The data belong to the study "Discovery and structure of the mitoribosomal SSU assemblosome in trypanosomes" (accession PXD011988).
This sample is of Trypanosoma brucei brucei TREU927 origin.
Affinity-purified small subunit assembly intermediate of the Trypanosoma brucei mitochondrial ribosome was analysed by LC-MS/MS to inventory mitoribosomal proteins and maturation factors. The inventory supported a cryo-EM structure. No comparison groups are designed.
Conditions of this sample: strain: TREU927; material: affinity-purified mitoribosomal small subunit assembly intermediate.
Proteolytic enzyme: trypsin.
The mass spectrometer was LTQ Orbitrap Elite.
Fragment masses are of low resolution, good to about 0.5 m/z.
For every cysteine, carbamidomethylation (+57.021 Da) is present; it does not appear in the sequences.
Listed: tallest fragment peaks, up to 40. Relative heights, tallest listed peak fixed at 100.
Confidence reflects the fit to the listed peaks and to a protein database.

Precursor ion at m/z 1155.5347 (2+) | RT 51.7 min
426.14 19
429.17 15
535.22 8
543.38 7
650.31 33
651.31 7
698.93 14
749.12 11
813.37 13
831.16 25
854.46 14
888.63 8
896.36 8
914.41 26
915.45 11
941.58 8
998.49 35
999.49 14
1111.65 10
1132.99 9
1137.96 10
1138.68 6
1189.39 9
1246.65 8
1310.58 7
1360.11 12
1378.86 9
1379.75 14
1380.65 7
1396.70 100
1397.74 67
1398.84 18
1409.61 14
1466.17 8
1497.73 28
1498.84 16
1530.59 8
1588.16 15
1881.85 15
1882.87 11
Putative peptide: (pyro)-QLYFDYTPSTLGSSSHNPNAK
Probability: 0.99
Theoretical neutral mass: 2309.0600 Da; Intensity explained: 75%; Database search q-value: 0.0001; From protein: Uncharacterized protein (Tb06.4M18.330, Q584U8); Residues: 314-334; Taxon: Trypanosoma brucei; Stretches of unproven order: Q1-F4, P8-T10, G12-S13, S14-H16, P18-K21
Identified fragments: 1396.70 (y14), 1397.74 (y14 isotope), 998.49 (y10), 650.31 (b5), 1497.73 (y15), 914.41 (b7), 831.16 (y16^2), 1498.84 (y15 isotope), 429.17 (y4), 1881.85 (b17), 698.93 (y14^2), 1379.75 (y14-NH3), 999.49 (y10 isotope), 854.46 (y8), 813.37 (b6), 1882.87 (b17 isotope), 915.45 (b7 isotope), 1111.65 (y11), 896.36 (b7-H2O), 535.22 (b4), 888.63 (y17^2), 651.31 (b5 isotope), 1380.65 (y14-NH3 isotope), 543.38 (y5)